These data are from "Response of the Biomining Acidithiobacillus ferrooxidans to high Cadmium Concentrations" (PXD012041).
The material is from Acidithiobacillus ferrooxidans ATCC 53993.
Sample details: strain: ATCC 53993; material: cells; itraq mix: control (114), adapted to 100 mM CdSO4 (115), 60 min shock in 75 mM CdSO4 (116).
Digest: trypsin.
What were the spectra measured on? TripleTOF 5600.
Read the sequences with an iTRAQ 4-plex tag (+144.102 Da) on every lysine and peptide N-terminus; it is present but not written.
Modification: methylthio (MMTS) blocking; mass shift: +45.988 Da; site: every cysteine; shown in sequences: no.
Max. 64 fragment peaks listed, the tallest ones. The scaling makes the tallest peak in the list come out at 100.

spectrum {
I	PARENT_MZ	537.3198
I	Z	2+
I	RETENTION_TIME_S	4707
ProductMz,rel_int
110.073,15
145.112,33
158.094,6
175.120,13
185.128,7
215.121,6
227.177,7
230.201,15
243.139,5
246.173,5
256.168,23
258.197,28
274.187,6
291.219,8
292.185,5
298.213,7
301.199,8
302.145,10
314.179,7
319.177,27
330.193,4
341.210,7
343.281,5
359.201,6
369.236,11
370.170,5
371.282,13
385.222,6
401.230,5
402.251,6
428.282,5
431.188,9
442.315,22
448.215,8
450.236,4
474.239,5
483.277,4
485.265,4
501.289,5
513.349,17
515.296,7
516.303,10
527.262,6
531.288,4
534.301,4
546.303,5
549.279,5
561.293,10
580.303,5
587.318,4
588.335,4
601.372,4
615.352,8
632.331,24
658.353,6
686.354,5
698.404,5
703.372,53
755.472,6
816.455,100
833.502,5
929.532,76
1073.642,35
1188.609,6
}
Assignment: IIAALESGR
Probability correct: 99%
Formula: C44[13C]3H84N13[15N]O14
Error: -10.4 ppm
Bond coverage: 7 of 8
Source protein: 2,3-bisphosphoglycerate-independent phosphoglycerate mutase (gpmI-1, B7JBS1)
Fragment assignments:
m/z 816.455: y8
m/z 703.372: y7
m/z 1073.642: p
m/z 258.197: b1
m/z 319.177: y3
m/z 632.331: y6
m/z 442.315: b3
m/z 513.349: b4
m/z 230.201: a1
m/z 175.120: y1
m/z 371.282: b2
m/z 561.293: y5
m/z 302.145: y3-NH3
m/z 431.188: y4-NH3
m/z 448.215: y4
m/z 185.128: internal IA
m/z 755.472: b6
m/z 158.094: y1-NH3
m/z 343.281: a2
m/z 686.354: y7-NH3